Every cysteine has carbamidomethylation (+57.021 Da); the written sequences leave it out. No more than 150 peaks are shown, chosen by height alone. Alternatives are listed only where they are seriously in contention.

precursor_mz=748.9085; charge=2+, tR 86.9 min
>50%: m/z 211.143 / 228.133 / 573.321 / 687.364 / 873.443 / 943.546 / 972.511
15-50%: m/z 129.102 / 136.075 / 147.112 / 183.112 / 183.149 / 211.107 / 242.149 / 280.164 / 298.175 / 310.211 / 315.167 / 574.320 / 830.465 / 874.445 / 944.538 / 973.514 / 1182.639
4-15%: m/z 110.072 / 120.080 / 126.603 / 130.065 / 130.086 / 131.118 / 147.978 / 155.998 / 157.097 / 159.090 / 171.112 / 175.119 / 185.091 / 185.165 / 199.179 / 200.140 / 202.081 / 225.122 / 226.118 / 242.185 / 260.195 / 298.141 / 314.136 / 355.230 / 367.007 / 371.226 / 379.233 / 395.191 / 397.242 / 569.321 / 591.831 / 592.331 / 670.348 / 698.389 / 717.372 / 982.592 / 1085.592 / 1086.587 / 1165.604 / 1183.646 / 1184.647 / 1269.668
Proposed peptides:
- LNSPLVWNPSELK (very strong)
Chemical formula: C69H109N17O20 | Error: -0.7 ppm | Organism: Saccharomyces cerevisiae | Precursor neutral mass: 1495.802 Da
Ions assigned:
147.11 y1
260.20 y2
573.32 y5
687.36 y6
873.44 y7
972.51 y8
1085.59 y9
1182.64 y10
591.83 y10^2
1269.67 y11
228.13 b2
315.17 b3
129.10 y1-H2O
130.09 y1-NH3
242.19 y2-H2O
371.23 y3-H2O
211.11 b2-NH3
298.14 b3-NH3
395.19 b4-NH3
200.14 a2
157.10 int(SP-CO)
183.15 int(PL-CO)
185.09 int(SP)
202.08 int(NS)
211.14 int(PL)
280.16 int(SPL-H2O)
298.18 int(SPL)
310.21 int(PLV)
314.14 int(PSE)
397.24 int(SPLV)
159.09 W immonium
574.32 y5 13C
592.33 y10^2 13C
874.45 y7 13C
973.51 y8 13C
1086.59 y9 13C
1183.65 y10 13C
1184.65 y10 13C2

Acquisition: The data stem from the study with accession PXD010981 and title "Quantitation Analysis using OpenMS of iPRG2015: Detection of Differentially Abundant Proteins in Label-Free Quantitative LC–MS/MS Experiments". Sample origin: Saccharomyces cerevisiae. Benchmark study testing how statistical analysis affects the detection of differentially abundant proteins in label-free LC-MS/MS. Four samples with a constant yeast tryptic digest background were spiked with six proteins at different known amounts, and each sample was analysed in three acquisitions. This project holds the OpenMS analysis exported to mzTab. Recorded for this sample: strain: S288c (ATCC 204508); material: tryptic digest of whole cells with spiked-in protein digests; spike-in mixture: sample 1. Digested with trypsin. Fragmentation: HCD; instrument: Q Exactive.